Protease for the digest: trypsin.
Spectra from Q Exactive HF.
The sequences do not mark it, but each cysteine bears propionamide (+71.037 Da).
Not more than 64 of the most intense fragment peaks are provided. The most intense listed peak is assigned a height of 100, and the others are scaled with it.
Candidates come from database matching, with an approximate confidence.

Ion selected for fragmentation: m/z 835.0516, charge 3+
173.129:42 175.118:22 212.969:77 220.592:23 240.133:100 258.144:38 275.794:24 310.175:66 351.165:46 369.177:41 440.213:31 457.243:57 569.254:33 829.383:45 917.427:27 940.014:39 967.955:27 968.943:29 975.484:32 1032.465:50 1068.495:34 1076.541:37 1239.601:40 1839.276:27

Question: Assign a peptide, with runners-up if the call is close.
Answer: [-17.0265]-QKEAETDNLDHYTNAYAVFYK
Confidence: 99%
Also possible: none

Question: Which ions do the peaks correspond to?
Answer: b2 (240.133); internal KE (258.144); y2 (310.175); b3-H2O (351.165); b3 (369.177); b4 (440.213); y3 (457.243); b5 (569.254); prec-NH3+++ (829.383); y15++ (917.427); y16++ (967.955); y8 (975.484); y17++ (1032.465); y9 (1076.541); y10 (1239.601)

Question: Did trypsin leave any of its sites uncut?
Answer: The missed-cleavage count is 1, with no cut after K2.

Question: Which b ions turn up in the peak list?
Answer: b2, b3, b4 and b5.

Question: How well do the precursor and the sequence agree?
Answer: The expected m/z is 835.0519, making the error -0.4 ppm.

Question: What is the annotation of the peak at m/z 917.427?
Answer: Assignment for m/z 917.427: y15++, i.e. the last 15 residues (DNLDHYTNAYAVFYK), charge 2+.